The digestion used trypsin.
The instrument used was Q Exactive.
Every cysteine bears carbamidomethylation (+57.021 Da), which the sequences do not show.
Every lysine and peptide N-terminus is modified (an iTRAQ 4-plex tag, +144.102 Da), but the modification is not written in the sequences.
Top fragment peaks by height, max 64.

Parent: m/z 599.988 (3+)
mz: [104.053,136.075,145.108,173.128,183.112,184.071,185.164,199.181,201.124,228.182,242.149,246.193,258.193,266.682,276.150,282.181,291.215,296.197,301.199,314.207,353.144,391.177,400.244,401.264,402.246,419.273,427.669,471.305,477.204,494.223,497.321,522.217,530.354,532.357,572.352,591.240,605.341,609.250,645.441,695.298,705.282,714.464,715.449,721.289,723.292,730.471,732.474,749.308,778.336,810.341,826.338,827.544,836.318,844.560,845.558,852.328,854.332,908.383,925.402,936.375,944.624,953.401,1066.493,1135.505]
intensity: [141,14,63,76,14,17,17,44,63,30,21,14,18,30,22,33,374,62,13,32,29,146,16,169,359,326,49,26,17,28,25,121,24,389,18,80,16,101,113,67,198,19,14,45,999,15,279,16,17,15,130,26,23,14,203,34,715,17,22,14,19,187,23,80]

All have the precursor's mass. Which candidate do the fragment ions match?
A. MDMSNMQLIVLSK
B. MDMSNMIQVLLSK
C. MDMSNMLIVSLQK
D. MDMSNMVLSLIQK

D, MDMSNMVLSLIQK. Ion types: b and y; matched: 8 for A, 8 for B, 11 for C and 16 for D.

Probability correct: 0.99
Annotation: b5 at 723.29, b6 at 854.33, y3 at 532.36, y1 at 291.22, y2-NH3 at 402.25, y2 at 419.27, y5 at 732.47, y6 at 845.56, b5-H2O at 705.28, b7 at 953.40, y2-H2O at 401.26, b2 at 391.18, imm M at 104.05, a6 at 826.34, b3 at 522.22, y4 at 645.44, b4 at 609.25, b9-H2O at 1135.51, b4-H2O at 591.24, internal LS-CO at 173.13, a5 at 695.30, cleaved tag at 145.11, internal LS at 201.12, internal LSL-H2O at 296.20, internal LSL at 314.21, y3++ at 266.68, a3 at 494.22, y6-H2O at 827.54, b6-H2O at 836.32, b8 at 1066.49, a7 at 925.40, b1 at 276.15, internal IQ at 242.15, y5-H2O at 714.46, y7 at 944.62, b7-NH3 at 936.38, internal LS-H2O at 183.11, y5-NH3 at 715.45